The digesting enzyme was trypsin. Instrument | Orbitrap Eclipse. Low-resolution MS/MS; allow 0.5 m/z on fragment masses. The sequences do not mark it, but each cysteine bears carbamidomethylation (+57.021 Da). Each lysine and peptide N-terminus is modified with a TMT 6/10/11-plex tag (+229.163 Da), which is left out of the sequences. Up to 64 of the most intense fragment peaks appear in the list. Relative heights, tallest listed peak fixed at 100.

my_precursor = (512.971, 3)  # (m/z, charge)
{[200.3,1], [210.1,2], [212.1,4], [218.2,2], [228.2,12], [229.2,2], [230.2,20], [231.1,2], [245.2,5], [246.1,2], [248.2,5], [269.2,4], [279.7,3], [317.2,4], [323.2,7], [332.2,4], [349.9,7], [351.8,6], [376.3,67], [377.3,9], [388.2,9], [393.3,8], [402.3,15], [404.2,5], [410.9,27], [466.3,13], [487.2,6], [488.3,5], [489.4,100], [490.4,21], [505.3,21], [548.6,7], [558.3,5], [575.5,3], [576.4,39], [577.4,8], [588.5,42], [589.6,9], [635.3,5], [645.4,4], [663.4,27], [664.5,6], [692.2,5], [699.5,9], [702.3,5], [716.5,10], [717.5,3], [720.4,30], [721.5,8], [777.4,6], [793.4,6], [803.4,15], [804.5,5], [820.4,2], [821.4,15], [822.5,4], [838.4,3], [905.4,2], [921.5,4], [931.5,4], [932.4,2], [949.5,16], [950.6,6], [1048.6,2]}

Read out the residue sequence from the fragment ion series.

Precursor m/z 512.971 at 3+ works out to 1535.891 Da neutral mass.

From a start of water plus a proton (19.018), the y ions read from the C-terminal end:
y1 376.3: +357.3 = K(+229.16)
y2 489.4: +113.1 = L/I
y3 588.5: +99.1 = V
y4 716.5: +128.0 = Q
Gap from the last y ion to MH+: 820.4 = an open gap

Beginning at a proton (1.007), read the b ions from the N-terminus:
b1 317.2: +316.2 = S with the terminal +229.16
b2 404.2: +87.0 = S
b3 505.3: +101.1 = T
b4 576.4: +71.1 = A
b5 663.4: +87.0 = S
b6 720.4: +57.0 = G
b7 821.4: +101.0 = T
b8 949.5: +128.1 = Q
b9 1048.6: +99.1 = V
MH+ minus water minus the last b ion: 470.3 = a gap, perhaps K(+229.16) + L/I

The peptide that matches is SSTASGTQVLK, with a calculated mass of 1535.892 Da. These steps cannot tell L from I.

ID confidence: confident
Fragment matches: 489.4 (y(2)); 376.3 (y(1)); 588.5 (y(3)); 576.4 (b(4)); 720.4 (b(6)); 663.4 (b(5)); 505.3 (b(3)); 490.4 (y(2) isotope); 949.5 (b(8)); 402.3 (b(7)-H2O^2+); 821.4 (b(7)); 803.4 (b(7)-H2O); 466.3 (b(8)-H2O^2+); 716.5 (y(4)); 589.6 (y(3) isotope); 699.5 (y(4)-NH3); 377.3 (y(1) isotope); 721.5 (b(6) isotope); 577.4 (b(4) isotope); 323.2 (b(5)-H2O^2+); 351.8 (b(6)-H2O^2+); 664.5 (b(5) isotope); 950.6 (b(8) isotope); 487.2 (b(3)-H2O); 404.2 (b(2)); 245.2 (y(2)^2+); 804.5 (b(7)-H2O isotope); 702.3 (b(6)-H2O); 822.5 (b(7) isotope); 332.2 (b(5)^2+); 645.4 (b(5)-H2O); 931.5 (b(8)-H2O); 317.2 (b(1)); 717.5 (y(4) isotope); 1048.6 (b(9))